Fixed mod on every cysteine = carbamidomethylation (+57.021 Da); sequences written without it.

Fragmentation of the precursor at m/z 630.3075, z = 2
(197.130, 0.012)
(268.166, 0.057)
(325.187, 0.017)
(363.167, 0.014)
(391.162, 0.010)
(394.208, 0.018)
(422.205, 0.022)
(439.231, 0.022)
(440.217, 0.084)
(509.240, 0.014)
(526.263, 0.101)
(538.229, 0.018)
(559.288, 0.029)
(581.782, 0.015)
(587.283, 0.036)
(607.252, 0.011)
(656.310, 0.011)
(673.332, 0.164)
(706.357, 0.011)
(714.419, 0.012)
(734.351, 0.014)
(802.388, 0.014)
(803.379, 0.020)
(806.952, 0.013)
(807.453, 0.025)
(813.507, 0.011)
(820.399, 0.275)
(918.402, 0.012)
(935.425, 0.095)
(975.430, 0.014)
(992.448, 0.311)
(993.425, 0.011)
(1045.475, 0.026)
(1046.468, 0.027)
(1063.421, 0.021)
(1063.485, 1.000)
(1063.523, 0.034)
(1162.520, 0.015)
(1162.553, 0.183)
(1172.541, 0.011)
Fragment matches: 197.13 [b2]; 268.17 [b3]; 325.19 [b4]; 391.16 [internal AGDF]; 422.21 [b5-H2O]; 439.23 [y3]; 440.22 [b5]; 509.24 [y4-NH3]; 526.26 [y4]; 559.29 [a6]; 581.78 [y10++]; 587.28 [b6]; 656.31 [y5-NH3]; 673.33 [y5]; 706.36 [a7]; 734.35 [b7]; 802.39 [y6-H2O]; 803.38 [b8-H2O]; 820.40 [y6]; 918.40 [y7-NH3]; 935.43 [y7]; 975.43 [y8-NH3]; 992.45 [y8]; 1045.48 [y9-H2O]; 1046.47 [y9-NH3]; 1063.49 [y9]; 1162.55 [y10]
Possible sequences:
1) PVAGDFFSYTR - 99%
Mods: none | Formula: C59H82N14O17 | Calculated monoisotopic mass: 1258.5982 Da | Precursor mass error: +1.8 ppm | Matched intensity: 92% | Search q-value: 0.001 | Observed mass: 1258.600 Da | Order not fixed by the main ion series: Y9-R11

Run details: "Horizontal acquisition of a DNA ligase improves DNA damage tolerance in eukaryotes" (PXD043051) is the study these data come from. Sample species: Adineta vaga. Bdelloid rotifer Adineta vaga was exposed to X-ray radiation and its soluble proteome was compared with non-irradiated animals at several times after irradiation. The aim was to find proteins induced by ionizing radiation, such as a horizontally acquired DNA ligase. Experimental condition: material: whole animal soluble protein extract. Proteins were cut into peptides with trypsin. Source instrument: timsTOF Pro.